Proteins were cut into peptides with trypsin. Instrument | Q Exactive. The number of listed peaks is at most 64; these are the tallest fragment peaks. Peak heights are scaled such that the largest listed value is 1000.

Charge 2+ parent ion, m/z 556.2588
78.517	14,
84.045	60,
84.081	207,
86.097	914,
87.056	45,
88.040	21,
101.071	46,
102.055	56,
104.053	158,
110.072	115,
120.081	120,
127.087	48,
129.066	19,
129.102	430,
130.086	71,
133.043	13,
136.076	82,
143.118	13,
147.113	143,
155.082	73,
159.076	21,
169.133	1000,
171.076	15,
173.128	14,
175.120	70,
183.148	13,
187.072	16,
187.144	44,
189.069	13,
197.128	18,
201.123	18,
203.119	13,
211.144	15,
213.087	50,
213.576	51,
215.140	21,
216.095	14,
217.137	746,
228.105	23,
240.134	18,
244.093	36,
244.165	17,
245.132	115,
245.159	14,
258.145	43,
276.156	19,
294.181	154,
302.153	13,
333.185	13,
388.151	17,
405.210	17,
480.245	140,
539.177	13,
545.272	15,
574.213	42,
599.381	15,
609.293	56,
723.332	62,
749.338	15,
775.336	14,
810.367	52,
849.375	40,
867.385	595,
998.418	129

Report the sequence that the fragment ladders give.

Precursor m/z 556.2588 at 2+ works out to 1110.503 Da neutral mass.

The y ions, taken from the C-terminus, build up from water plus a proton (19.018):
y1 147.113: +128.095 = K
y2 294.181: +147.068 = F
y 480.245: +186.064 = perhaps W, or A + D, or E + G (order unknown)
y 609.293: +129.048 = E
y 723.332: +114.039 = N
y 810.367: +87.035 = S
y 867.385: +57.018 = G
y 998.418: +131.033 = M
Spacing between the final y ion and MH+: 113.09 = L/I

b ions read from the N-terminal end; the starting point is a proton (1.007):
b2 245.132: +244.125 = perhaps F + P, or L/I + M (order unknown)
b3 302.153: +57.021 = G

Result: LMGSNE{186.064}FK, incomplete where a mass is shown. Read L as L or I.

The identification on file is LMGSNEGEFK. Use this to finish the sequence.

- GE: calculated 186.064, observed 186.064
The whole peptide comes to 1110.502 Da, against 1110.503 measured.

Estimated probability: 0.99
Peak assignments:
| m/z | ion |
|---|---|
| 147.113 | y1 |
| 294.181 | y2 |
| 480.245 | y4 |
| 609.293 | y5 |
| 723.332 | y6 |
| 810.367 | y7 |
| 867.385 | y8 |
| 998.418 | y9 |
| 245.132 | b2 |
| 302.153 | b3 |
| 129.102 | y1-H2O |
| 130.086 | y1-NH3 |
| 405.210 | y3-H2O |
| 849.375 | y8-H2O |
| 217.137 | a2 |
| 159.076 | int(EG-CO) |
| 187.072 | int(EG) |
| 189.069 | int(MG) |
| 244.093 | int(NE) |
| 84.045 | Imm-E-H2O |
| 84.081 | Imm-K-NH3 |
| 86.097 | Imm-L/I |
| 87.056 | Imm-N |
| 102.055 | Imm-E |
| 104.053 | Imm-M |
| 120.081 | Imm-F |